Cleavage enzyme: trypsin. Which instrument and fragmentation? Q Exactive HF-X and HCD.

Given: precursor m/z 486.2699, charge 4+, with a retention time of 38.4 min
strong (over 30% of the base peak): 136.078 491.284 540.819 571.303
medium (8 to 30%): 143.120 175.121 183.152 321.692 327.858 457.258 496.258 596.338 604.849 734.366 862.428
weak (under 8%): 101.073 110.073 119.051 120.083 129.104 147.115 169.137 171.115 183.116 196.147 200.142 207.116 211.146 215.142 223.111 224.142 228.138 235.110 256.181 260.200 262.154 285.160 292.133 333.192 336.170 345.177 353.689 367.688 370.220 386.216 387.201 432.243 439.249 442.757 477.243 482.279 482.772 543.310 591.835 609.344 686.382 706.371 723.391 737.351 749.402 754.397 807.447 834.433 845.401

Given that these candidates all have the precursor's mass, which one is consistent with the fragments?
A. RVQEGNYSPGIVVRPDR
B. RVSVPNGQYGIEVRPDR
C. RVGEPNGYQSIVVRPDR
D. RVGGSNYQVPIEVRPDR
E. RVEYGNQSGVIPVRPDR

(D)
Series b and y, matched ions: 5 for A, 7 for B, 5 for C, 18 for D and 6 for E.

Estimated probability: 99%
Annotation: 101.073 imm. Q; 120.083 b2-NH3^2; 136.078 imm. Y; 175.121 y1; 183.152 int(PI-CO); 200.142 int(QV-CO); 211.146 int(PI); 228.138 int(QV); 256.181 b2; 292.133 int(YQ); 321.692 y5^2; 327.858 y8^3; 367.688 b7^2; 370.220 b4; 386.216 y6^2; 387.201 y3; 439.249 b5-H2O; 442.757 y7^2; 457.258 b5; 482.279 y8-H2O^2; 482.772 y8-NH3^2; 491.284 y8^2; 540.819 y9^2; 543.310 y4; 571.303 b6; 596.338 y10-NH3^2; 604.849 y10^2; 686.382 y11^2; 706.371 a7; 734.366 b7; 754.397 y6-NH3; 834.433 a8; 845.401 b8-NH3; 862.428 b8